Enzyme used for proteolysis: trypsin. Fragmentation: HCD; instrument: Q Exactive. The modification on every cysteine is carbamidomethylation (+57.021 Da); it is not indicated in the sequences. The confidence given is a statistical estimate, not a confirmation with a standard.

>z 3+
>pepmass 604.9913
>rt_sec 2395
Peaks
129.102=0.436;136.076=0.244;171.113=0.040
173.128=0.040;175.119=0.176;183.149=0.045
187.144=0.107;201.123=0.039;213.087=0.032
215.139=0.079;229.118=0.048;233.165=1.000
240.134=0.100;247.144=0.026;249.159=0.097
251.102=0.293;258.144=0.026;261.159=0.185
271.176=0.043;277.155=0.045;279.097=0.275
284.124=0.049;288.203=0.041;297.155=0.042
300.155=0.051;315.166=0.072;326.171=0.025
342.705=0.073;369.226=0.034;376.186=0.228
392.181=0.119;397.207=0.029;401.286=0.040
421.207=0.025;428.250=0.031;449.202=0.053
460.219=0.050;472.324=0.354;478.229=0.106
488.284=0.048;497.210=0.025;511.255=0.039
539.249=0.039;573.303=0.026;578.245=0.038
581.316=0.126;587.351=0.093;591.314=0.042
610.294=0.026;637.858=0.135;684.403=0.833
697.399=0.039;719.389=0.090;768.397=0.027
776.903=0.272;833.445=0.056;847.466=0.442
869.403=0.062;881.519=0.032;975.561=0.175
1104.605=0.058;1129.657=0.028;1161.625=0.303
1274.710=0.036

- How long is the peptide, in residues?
  Residues: 15.

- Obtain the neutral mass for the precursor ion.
  M = (m/z − 1.00728) × 3 = 1811.952 Da.

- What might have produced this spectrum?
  {"FIDYIGEKYPDAILR": "almost certain"}

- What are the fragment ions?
  175.119 y1, 288.203 y2, 401.286 y3, 472.324 y4, 587.351 y5, 684.403 y6, 342.705 y6 2+, 847.466 y7, 975.561 y8, 488.284 y8 2+, 1104.605 y9, 1161.625 y10, 581.316 y10 2+, 1274.710 y11, 637.858 y11 2+, 719.389 y12 2+, 776.903 y13 2+, 833.445 y14 2+, 261.159 b2, 376.186 b3, 539.249 b4, 271.176 y2-NH3, 768.397 y13-NH3 2+, 233.165 a2, 511.255 a4, 171.113 internal IG, 201.123 internal ID-CO, 213.087 internal PD, 229.118 internal ID, 240.134 internal EK-H2O, 249.159 internal YI-CO, 251.102 internal DY-CO, 258.144 internal EK, 277.155 internal YI, 279.097 internal DY, 284.124 internal PDA, 297.155 internal GEK-H2O, 300.155 internal IGE, 315.166 internal GEK, 392.181 internal IDY, 397.207 internal PDAI, 421.207 internal EKY, 428.250 internal IGEK, 449.202 internal DYIG, 478.229 internal GEKY, 136.076 Y immonium

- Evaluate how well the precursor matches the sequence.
  A theoretical m/z of 604.9892 puts the error at +3.5 ppm.

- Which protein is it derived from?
  Acetyltransferase, GNAT family (ROSINTL182_06294, C7G8R8), residues 186 to 200 (not unique: other genes encoding it, 1).

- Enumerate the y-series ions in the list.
  y1, y2, y3, y4, y5, y6, y7, y8, y9, y10, y11, y12, y13 and y14.